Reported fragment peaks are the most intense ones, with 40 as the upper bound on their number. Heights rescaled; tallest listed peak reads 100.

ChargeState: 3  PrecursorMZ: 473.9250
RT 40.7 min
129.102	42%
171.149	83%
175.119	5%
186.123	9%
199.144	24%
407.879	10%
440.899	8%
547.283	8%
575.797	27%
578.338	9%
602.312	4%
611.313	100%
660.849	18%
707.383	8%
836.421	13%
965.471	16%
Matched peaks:
171.149 → a2
175.119 → y1
186.123 → int. GK
199.144 → b2
407.879 → y11(3+)
440.899 → y12(3+)
547.283 → y9(2+)
575.797 → y10(2+)
578.338 → y5
602.312 → y11-H2O(2+)
611.313 → y11(2+)
660.849 → y12(2+)
707.383 → y6
836.421 → y7
965.471 → y8
Top candidate: VVAGKEEEGAKFR
ID confidence: confident
Mods: none; Calculated monoisotopic mass: 1418.7518 Da; Bond coverage: 9 of 12; Protein: Transcriptional accessory protein (yhgF, Q88R88); Residues: 279-291; Organism: Pseudomonas putida; Order not fixed by the main ion series: G9-F12

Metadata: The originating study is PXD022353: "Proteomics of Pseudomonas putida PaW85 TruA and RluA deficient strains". This one is from Pseudomonas putida KT2440. Experimental condition: strain: PaW85 (KT2440 isogenic); material: whole cells; genotype: truA deletion; medium: M9 glucose + casamino acids; time: mid-log phase. Digestion enzyme: trypsin. The experiment used LTQ Orbitrap XL as its mass spectrometer.